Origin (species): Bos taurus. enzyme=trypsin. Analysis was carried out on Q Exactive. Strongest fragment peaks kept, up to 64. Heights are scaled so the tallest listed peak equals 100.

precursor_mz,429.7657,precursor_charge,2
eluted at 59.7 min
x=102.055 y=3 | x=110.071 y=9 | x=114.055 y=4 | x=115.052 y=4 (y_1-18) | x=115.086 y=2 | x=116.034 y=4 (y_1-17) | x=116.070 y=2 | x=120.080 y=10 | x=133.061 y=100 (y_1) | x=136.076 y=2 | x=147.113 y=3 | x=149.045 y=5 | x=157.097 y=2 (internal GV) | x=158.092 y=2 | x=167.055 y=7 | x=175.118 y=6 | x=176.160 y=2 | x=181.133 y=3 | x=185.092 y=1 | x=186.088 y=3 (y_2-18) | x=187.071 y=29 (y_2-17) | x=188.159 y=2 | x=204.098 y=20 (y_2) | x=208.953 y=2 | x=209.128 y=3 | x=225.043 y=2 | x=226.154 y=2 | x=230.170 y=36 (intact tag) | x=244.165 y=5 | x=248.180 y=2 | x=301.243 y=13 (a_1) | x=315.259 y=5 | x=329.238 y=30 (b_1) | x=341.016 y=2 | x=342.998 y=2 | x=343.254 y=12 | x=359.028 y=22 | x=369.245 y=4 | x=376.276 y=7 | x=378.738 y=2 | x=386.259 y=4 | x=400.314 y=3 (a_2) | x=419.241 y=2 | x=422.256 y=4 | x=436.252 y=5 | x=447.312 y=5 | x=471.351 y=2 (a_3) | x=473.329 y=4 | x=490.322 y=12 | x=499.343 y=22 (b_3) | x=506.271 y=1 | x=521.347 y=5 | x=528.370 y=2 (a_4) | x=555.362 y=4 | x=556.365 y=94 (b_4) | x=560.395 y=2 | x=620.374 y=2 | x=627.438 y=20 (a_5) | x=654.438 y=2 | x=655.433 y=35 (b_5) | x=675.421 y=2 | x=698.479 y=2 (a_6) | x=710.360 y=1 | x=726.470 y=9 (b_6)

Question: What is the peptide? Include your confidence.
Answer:
  [TMT6plex]-VVAGVAN | 90%

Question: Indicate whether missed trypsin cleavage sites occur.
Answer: It has none.

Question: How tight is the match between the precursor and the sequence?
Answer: The error is -0.6 ppm, given a calculated m/z of 429.7660.

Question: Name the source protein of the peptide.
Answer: Hemoglobin subunit beta (HBB, P02070), residues 132 to 138; number of other genes with the same peptide: 1.

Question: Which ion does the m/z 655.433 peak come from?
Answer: The peak at m/z 655.433 is the ion b_5, which here means the first 5 residues (VVAGV), charge 1+.